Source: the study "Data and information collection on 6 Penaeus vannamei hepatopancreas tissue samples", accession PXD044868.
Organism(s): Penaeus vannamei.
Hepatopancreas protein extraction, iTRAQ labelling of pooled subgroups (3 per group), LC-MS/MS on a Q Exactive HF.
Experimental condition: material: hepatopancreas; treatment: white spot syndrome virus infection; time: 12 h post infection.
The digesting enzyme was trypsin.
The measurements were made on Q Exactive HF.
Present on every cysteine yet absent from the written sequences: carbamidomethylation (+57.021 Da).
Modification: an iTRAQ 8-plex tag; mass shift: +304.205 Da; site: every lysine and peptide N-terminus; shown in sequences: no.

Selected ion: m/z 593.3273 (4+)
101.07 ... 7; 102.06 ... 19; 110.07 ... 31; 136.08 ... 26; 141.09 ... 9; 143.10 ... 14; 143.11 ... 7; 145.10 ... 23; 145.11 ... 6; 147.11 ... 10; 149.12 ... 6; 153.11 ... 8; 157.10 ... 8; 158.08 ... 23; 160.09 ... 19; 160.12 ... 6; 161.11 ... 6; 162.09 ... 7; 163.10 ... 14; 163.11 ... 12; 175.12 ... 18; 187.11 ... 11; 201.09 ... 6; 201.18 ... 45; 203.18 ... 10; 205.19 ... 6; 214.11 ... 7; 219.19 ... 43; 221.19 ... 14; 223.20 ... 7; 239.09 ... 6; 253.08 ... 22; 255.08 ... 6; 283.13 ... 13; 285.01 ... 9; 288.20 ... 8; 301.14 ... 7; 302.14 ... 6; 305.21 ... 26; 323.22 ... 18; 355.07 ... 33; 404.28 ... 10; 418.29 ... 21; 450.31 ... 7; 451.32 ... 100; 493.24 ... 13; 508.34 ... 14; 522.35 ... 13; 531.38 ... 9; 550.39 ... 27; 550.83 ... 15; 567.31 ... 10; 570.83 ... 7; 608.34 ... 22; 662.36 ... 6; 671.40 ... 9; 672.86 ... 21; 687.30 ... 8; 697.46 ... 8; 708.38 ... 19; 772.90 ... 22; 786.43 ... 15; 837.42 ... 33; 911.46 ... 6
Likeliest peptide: FDTKDEAEEFVK
Confidence: firm
Competing matches: none close
Chemical formula: C86[13C]21H168N23[15N]3O33; Calculated monoisotopic mass: 2369.2883 Da; Precursor error: -3.4 ppm; Share of listed intensity explained: 32%; Cleavages seen: 9 of 11; Source protein: ribonuclease H (C7M84_015015, A0A423U9M1); Position in protein: 36-47; Organism: Penaeus vannamei; Observed mass: 2369.280 Da; Order not shown by the fragments: F1-D2, T3-K4
Fragment ions:
E immonium: 102.06
intact tag: 305.21
y1: 451.32
y2: 550.39
b4^2+: 550.83
b2: 567.31
b5^2+: 608.34
b6^2+: 672.86
y3: 697.46
b7^2+: 708.38
b8^2+: 772.90
b9^2+: 837.42